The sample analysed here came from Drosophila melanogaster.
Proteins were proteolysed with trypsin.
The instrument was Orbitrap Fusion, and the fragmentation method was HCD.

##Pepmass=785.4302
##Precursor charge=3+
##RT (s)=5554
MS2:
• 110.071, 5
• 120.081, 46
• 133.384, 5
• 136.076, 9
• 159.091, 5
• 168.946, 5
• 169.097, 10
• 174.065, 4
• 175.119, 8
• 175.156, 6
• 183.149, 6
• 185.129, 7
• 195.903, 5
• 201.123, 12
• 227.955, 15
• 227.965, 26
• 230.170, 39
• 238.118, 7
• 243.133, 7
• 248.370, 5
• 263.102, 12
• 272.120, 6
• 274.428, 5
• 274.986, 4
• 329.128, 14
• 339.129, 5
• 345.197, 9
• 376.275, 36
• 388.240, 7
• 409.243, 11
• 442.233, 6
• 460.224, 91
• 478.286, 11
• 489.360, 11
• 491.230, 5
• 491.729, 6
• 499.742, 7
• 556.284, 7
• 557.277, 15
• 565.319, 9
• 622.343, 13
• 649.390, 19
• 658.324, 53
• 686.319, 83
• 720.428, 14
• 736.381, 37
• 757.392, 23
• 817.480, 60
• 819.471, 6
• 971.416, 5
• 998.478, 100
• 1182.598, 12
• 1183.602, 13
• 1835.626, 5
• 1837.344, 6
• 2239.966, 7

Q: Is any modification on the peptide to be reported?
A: Yes; a TMT 6/10/11-plex tag on the N-terminus, carbamidomethylation on C15 and a TMT 6/10/11-plex tag on K17.

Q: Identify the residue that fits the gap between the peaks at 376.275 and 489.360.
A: Measured gap 113.085 versus residue mass 113.084: a match to leucine or isoleucine (L/I).

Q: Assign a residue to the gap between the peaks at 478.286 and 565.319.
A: The residue mass of serine (S) is 87.032, which matches the gap of 87.033.

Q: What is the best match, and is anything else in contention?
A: (+229.16)-TFSGNFDIALELPAC(+57.02)IK(+229.16), confident

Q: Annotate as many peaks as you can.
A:
m/z 120.081: imm. F
m/z 230.170: tag ion
m/z 329.128: PAC(+57.02) internal
m/z 376.275: y1
m/z 409.243: y5^2+
m/z 478.286: b2
m/z 489.360: y2
m/z 565.319: b3
m/z 622.343: b4
m/z 649.390: y3
m/z 720.428: y4
m/z 736.381: b5
m/z 817.480: y5
m/z 998.478: b7
m/z 1182.598: b9
m/z 1183.602: b9 isotope